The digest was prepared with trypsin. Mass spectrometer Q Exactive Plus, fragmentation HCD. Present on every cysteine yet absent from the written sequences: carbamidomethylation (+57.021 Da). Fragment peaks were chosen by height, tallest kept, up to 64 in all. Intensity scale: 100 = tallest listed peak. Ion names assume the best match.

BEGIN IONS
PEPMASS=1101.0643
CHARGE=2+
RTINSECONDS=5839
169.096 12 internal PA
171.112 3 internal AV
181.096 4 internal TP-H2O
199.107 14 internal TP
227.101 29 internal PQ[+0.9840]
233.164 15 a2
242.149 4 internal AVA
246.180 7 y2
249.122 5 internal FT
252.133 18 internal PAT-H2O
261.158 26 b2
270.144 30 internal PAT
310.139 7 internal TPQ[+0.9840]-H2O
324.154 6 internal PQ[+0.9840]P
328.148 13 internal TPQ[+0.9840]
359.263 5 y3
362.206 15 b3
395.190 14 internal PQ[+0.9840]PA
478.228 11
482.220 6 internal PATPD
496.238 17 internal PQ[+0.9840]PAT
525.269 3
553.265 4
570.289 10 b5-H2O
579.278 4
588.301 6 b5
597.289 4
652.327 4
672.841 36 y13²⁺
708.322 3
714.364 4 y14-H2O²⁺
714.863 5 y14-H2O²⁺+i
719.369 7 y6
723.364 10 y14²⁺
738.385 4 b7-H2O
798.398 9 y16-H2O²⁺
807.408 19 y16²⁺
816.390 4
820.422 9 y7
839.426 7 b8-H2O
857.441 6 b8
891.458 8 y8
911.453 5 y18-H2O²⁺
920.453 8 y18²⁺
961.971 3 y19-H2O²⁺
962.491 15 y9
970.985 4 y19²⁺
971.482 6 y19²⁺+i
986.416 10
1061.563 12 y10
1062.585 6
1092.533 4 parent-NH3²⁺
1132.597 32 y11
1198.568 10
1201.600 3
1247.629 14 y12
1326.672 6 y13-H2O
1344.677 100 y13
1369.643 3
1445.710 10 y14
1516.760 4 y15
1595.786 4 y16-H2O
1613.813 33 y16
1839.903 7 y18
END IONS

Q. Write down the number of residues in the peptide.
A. 21 residues.

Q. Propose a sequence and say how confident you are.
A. IFTPQ[+0.9840]PATPDAVAATCAEIVK, 98%

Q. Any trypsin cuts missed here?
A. No missed sites.

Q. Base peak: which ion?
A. At m/z 1344.677: y13, corresponding to the last 13 residues (PDAVAATCAEIVK), charge 1+.